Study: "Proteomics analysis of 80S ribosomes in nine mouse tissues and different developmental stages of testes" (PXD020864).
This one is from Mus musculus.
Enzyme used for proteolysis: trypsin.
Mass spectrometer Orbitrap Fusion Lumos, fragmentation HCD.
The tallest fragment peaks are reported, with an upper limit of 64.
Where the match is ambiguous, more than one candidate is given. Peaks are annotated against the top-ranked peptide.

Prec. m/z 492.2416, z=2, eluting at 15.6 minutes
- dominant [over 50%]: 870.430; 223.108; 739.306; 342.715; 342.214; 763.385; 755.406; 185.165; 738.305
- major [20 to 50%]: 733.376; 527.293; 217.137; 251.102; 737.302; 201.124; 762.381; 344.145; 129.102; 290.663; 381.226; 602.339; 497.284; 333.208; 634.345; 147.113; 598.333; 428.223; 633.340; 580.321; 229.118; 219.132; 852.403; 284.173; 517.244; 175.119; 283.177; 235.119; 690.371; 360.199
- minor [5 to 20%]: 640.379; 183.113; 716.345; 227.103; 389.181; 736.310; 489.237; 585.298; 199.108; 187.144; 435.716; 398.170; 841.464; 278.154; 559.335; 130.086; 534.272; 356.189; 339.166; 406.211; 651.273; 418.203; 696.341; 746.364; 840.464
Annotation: 175.119 [y1] | 223.108 [a2] | 251.102 [b2] | 360.199 [y3] | 602.339 [y5] | 716.345 [y6-NH3] | 733.376 [y6]
Possible peptides:
1) SYMAK[+43.0058]GQR, 0.40
Neutral mass: 982.469 Da